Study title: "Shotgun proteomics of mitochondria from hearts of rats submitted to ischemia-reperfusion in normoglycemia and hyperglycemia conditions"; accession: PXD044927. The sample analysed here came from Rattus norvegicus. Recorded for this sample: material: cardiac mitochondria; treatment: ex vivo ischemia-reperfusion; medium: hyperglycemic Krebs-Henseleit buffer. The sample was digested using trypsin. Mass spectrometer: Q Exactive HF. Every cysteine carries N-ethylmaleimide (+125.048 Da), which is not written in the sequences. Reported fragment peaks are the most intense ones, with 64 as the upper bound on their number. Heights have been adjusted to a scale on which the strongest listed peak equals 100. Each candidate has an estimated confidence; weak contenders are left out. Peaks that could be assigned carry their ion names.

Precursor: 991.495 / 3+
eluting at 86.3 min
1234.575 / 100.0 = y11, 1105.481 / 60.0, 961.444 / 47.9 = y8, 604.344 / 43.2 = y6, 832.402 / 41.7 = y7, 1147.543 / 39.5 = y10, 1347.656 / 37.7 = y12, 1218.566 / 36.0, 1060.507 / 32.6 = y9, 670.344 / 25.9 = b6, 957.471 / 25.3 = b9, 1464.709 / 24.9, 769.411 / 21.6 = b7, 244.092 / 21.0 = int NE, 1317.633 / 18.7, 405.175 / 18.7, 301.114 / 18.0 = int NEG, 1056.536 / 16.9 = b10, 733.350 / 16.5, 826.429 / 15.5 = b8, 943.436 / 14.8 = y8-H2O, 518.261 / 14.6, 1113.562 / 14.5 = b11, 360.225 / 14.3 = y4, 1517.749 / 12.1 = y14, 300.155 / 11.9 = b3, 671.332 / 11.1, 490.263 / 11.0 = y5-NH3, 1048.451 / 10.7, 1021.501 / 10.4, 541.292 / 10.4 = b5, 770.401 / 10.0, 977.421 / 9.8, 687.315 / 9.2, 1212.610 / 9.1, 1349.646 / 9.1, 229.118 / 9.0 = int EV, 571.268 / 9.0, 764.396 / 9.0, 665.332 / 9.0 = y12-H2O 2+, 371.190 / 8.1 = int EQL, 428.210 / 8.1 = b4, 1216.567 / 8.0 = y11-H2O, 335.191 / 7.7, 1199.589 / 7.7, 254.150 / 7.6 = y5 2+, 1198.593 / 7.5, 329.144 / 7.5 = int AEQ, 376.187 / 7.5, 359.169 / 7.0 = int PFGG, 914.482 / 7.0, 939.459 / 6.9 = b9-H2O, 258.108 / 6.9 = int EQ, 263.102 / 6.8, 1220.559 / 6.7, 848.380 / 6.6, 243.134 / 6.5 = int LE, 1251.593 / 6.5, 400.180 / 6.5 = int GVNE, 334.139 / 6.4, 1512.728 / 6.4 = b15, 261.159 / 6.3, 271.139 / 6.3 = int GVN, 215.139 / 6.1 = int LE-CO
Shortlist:
1) VAEQLEVGMVGVNEGLISSVECPFGGVK - 99%
PTMs: only the fixed ones
Elemental formula: C130H210N32O43S2
Monoisotopic mass: 2971.4671 Da
Share of listed intensity explained: 65%
Bonds covered: 20 of 27
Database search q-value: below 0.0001
Protein's organism: Rattus norvegicus
Residues the ladder does not order: V1-E3, V12-E14, G25-K28
Likely also present: AAFDIFVLGAEDGCISTK/2 at m/z 991.48, with y3 (335.191), b4 (405.175), b5 (518.261), y6 (733.350), b7 (764.396), y7 (848.380), y8 (977.421), y10 (1105.481), y11 (1218.566), y12 (1317.633), y13 (1464.709)